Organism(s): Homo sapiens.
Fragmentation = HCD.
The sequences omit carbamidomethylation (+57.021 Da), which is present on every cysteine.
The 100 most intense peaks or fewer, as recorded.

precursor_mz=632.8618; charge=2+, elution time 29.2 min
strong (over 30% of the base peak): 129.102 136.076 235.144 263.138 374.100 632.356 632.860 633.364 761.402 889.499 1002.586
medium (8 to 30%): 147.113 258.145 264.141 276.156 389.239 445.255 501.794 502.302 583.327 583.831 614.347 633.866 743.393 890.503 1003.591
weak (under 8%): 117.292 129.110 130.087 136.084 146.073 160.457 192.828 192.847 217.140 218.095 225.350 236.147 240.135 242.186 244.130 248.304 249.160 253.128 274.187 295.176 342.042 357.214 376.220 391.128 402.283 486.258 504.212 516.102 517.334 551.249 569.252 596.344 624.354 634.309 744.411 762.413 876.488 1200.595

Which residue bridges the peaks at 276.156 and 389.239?
Gap 113.083: leucine or isoleucine (L/I), residue mass 113.084.

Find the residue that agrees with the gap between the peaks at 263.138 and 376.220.
Subtraction gives 113.082, which matches the residue mass of leucine or isoleucine (L/I) (113.084).

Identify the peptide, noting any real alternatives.
- VYIKEDKLEK | 0.99

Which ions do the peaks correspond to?
y1: 147.113
y2: 276.156
y3: 389.239
y4: 517.334
y6: 761.402
y7: 889.499
y7^2+: 445.255
y8: 1002.586
y8^2+: 501.794
y9^2+: 583.327
b2: 263.138
b3: 376.220
b7: 876.488
y1-18: 129.102
y1-17: 130.087
y2-18: 258.145
y5-18: 614.347
y6-18: 743.393
a2: 235.144
parent-17^2+: 624.354
parent^2+: 632.860
int. IK: 242.186
int. DK: 244.130
int. DKL: 357.214
int. IKED: 486.258
immonium Y: 136.076
a2 isotope: 236.147
b2 isotope: 264.141
y9^2+ isotope: 583.831
parent^2+ isotope: 633.364
parent^2+ 2nd isotope: 633.866
y7 isotope: 890.503
y8 isotope: 1003.591

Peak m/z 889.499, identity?
m/z: 889.499 | Ion: y7 | Description: the last 7 residues (KEDKLEK), charge 1+

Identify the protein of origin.
Kinesin light chain 1 (KLC1, Q07866), residues 9 to 18.

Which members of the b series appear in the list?
b2, b3 and b7.